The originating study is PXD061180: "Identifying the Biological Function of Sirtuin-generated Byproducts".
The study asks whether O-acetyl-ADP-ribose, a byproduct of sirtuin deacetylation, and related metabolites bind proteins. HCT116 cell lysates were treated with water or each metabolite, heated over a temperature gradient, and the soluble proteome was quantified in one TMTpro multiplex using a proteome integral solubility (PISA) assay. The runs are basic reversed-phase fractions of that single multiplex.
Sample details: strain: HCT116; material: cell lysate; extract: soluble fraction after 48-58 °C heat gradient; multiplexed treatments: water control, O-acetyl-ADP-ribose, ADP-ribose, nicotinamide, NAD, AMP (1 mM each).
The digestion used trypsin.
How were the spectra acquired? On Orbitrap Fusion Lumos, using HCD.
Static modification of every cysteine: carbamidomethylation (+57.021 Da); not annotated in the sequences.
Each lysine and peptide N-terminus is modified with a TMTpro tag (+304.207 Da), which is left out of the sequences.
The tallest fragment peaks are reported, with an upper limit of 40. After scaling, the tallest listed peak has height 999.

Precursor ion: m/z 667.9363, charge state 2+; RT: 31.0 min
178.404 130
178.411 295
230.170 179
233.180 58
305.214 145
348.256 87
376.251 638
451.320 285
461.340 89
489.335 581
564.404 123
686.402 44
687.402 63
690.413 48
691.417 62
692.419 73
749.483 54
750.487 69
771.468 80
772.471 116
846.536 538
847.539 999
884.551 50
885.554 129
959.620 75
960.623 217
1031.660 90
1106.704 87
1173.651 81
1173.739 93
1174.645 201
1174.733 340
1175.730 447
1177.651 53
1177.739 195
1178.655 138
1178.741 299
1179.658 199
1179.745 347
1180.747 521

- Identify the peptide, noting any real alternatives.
  #1 ALPGQLK (prob. 0.98)

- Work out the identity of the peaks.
  m/z 305.214: whole tag
m/z 348.256: a1+
m/z 376.251: b1+
m/z 451.320: y1+
m/z 461.340: a2+
m/z 489.335: b2+
m/z 564.404: y2+
m/z 749.483: y4+
m/z 771.468: b5+
m/z 846.536: y5+
m/z 884.551: b6+
m/z 959.620: y6+

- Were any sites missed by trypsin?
  No site was missed.

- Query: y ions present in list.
  y1, y2, y4, y5 and y6.